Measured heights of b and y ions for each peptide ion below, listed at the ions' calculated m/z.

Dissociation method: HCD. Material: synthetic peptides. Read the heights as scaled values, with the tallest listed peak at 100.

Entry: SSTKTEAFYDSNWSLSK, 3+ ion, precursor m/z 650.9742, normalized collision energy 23
147.11 20 y1+
175.07 7 b2+
234.14 31 y2+
347.23 6 y3+
411.21 7 y7++
434.26 30 y4+
468.72 6 y8++
508.24 7 b9++
550.26 29 y9++
565.75 8 b10++
620.34 37 y5+
705.34 73 b7+
734.38 27 y6+
821.42 68 y7+
852.41 100 b8+
888.93 18 y15++
936.44 99 y8+
1099.51 43 y9+
1130.50 8 b10+

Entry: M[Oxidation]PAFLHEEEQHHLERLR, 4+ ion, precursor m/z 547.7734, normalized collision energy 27
175.12 2 y1+
245.10 3 b2+
357.18 3 b6++
412.25 7 y6++
421.70 2 b7++
480.78 3 y7++
492.58 7 y11+++
538.27 33 y12+++
544.81 3 y8++
550.74 2 b9++
575.96 10 y13+++
576.29 13 b5+
609.33 7 y9++
624.99 27 y14+++
648.67 45 y15+++
673.85 22 y10++
681.02 100 y16+++
738.37 42 y11++
806.90 18 y12++
863.44 6 y13++
936.98 3 y14++

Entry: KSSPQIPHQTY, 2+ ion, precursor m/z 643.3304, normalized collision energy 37
182.08 40 y1+
216.13 11 b2+
283.13 14 y2+
303.17 15 b3+
369.71 2 b7++
411.19 17 y3+
438.24 16 b8++
492.25 5 y8++
502.27 12 b9++
528.28 13 b5+
548.25 32 y4+
552.79 2 b10++
641.36 42 b6+
645.30 100 y5+
738.41 13 b7+
758.38 12 y6+
875.47 33 b8+
886.44 2 y7+
983.49 13 y8+
1003.53 2 b9+
1070.53 4 y9+
1157.56 5 y10+

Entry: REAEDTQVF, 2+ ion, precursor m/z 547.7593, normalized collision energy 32
166.09 27 y1+
265.15 11 y2+
286.15 2 b2+
301.13 1 b5++
351.66 7 b6++
357.19 3 b3+
415.69 1 b7++
465.22 2 b8++
486.23 10 b4+
601.26 31 b5+
702.31 18 b6+
830.36 100 b7+
929.43 15 b8+

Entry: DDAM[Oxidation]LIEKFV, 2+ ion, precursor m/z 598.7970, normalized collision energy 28
118.09 46 y1+
231.06 52 b2+
265.15 80 y2+
302.10 63 b3+
393.25 66 y3+
448.25 20 y7++
449.13 98 b4+
466.72 51 b8++
483.77 29 y8++
522.29 77 y4+
540.26 7 b9++
541.28 2 y9++
562.22 100 b5+
635.38 64 y5+
675.30 82 b6+
748.46 69 y6+
804.34 78 b7+
895.50 32 y7+
932.44 41 b8+
966.53 13 y8+
1079.51 53 b9+

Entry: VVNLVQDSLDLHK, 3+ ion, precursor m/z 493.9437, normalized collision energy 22
147.11 9 y1+
199.14 33 b2+
284.17 5 y2+
313.19 6 b3+
426.27 4 b4+
478.25 4 y8++
512.28 4 y4+
527.78 19 y9++
584.32 17 y10++
625.37 6 y5+
641.34 100 y11++
690.88 28 y12++
712.40 5 y6+
827.43 5 y7+
955.48 8 y8+

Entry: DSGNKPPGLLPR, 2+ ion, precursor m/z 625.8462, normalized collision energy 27
175.12 1 y1+
203.07 4 b2+
260.09 1 b3+
272.17 5 y2+
374.13 14 b4+
375.24 6 y7++
385.26 3 y3+
439.28 6 y8++
496.31 2 y9++
498.34 1 y4+
502.23 7 b5+
524.82 5 y10++
555.36 1 y5+
568.33 27 y11++
599.28 4 b6+
652.41 11 y6+
749.47 100 y7+
866.44 2 b9+
877.56 4 y8+
979.52 2 b10+

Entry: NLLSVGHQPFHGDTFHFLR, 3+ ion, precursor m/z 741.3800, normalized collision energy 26
175.12 7 y1+
228.13 63 b2+
341.22 31 b3+
428.25 7 b4+
496.75 2 y8++
547.29 2 b10++
565.28 11 y9++
615.82 3 b11++
687.34 13 y11++
701.85 2 b13++
719.40 3 y5+
721.40 3 b7+
751.37 5 y12++
752.37 3 b14++
819.90 15 y13++
848.41 46 y14++
897.94 25 y15++
941.46 100 y16++
992.49 18 y8+
998.00 77 y17++
1093.58 6 b10+
1129.55 4 y9+
1373.67 14 y11+

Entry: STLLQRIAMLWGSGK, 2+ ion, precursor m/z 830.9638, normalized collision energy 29
147.11 25 y1+
204.13 38 y2+
291.17 32 y3+
302.17 8 b3+
348.19 100 y4+
534.27 74 y5+
647.35 35 y6+
680.38 11 y12++
699.41 24 b6+
736.92 18 y13++
778.39 22 y7+
812.50 11 b7+
849.43 21 y8+
883.54 36 b8+
962.51 18 y9+
1014.58 55 b9+
1118.61 6 y10+
1127.66 100 b10+
1246.67 10 y11+
1313.74 64 b11+
1370.76 24 b12+
1457.79 25 b13+
1514.81 8 b14+

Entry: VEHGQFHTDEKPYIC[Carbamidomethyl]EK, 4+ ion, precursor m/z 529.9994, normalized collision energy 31
147.11 25 y1+
229.12 35 b2+
366.18 12 b3+
405.20 49 y6++
418.20 12 b7++
436.19 14 y3+
468.72 23 b8++
469.22 8 b12+++
473.89 4 y11+++
526.23 31 b9++
533.77 15 y8++
549.27 19 y4+
551.26 6 b5+
584.61 21 y14+++
590.75 9 b10++
591.28 11 y9++
630.29 100 y15+++
641.80 21 y10++
654.80 14 b11++
673.31 19 y16+++
698.33 11 b6+
710.33 10 y11++
712.33 14 y5+
809.39 43 y6+
876.41 10 y14++